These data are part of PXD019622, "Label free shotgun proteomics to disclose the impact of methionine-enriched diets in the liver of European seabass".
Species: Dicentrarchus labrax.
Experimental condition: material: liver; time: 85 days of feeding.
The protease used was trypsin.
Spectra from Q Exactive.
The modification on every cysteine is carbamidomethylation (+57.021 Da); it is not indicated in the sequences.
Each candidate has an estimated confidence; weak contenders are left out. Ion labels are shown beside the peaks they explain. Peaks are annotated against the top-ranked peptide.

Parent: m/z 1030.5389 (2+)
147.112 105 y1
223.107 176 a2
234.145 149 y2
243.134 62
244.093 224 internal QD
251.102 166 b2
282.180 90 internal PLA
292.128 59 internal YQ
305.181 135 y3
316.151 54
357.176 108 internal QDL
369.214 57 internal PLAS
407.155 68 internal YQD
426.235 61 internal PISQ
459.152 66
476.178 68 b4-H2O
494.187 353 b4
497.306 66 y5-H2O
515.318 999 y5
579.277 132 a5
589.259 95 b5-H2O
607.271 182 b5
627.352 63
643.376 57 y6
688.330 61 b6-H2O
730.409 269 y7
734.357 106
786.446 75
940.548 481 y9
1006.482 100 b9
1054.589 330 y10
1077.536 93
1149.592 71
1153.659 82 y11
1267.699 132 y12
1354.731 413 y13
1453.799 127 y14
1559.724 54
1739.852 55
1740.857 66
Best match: SYQDLVSNVNPISQPLASK
How sure: high
Lower-ranked matches: n/a
Theoretical neutral mass: 2059.0586 Da
Precursor error: +2.3 ppm
Matched intensity: 87%
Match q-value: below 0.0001
Source protein: H/ACA ribonucleoprotein complex subunit 2 (nhp2, A0A8P4KGH6)
Protein positions: 29-47
Organism: Dicentrarchus labrax
Order not fixed by the main ion series: S1-Y2, Q3-D4, P11-I12, P15-L16